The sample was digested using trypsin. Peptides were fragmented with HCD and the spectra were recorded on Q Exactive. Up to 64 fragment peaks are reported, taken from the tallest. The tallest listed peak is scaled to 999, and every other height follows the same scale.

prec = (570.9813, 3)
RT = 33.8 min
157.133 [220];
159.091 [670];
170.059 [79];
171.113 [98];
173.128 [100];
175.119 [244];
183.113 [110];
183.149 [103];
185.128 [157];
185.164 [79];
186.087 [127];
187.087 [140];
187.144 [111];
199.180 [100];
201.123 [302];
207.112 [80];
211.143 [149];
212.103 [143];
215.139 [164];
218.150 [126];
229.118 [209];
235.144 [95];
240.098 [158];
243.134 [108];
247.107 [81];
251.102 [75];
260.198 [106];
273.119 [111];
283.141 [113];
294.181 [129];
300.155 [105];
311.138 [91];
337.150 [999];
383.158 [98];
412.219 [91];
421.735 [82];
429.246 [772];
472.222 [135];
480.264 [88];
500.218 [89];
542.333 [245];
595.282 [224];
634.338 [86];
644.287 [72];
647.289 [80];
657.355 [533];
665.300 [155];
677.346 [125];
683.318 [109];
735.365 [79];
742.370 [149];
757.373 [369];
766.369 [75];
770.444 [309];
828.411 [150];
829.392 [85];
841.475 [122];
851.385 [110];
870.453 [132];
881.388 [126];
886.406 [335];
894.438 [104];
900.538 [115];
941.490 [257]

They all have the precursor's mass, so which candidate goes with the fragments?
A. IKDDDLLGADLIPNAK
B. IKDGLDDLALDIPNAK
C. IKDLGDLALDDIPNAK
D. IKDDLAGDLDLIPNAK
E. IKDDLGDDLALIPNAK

B, IKDGLDDLALDIPNAK.

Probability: 0.99
Peak assignments:
218.150 y2+
429.246 y4+
542.333 y5+
657.355 y6+
770.444 y7+
841.475 y8+
735.365 y14++
757.373 b7+
870.453 b8+
941.490 b9+
201.123 y2-NH3+
412.219 y4-NH3+
283.141 internal PNA
300.155 internal DLA